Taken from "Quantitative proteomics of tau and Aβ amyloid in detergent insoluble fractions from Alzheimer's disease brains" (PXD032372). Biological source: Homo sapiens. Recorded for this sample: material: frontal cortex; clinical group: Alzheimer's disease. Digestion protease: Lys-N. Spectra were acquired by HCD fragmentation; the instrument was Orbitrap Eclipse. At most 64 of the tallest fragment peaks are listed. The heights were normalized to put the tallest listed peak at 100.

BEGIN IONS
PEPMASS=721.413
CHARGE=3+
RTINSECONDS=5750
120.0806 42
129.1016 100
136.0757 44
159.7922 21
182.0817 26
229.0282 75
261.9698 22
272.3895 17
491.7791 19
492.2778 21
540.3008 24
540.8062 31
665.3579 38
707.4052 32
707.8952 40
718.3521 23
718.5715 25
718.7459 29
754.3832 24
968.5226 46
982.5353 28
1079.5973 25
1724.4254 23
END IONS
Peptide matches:
1. KALSITLVQEPPPVSTVVHF, probability 0.60
Fragment matches:
120.0806,F immonium
491.7791,y9++
492.2778,y9++ isotope
540.3008,y10++
540.8062,y10++ isotope
982.5353,y9
1079.5973,y10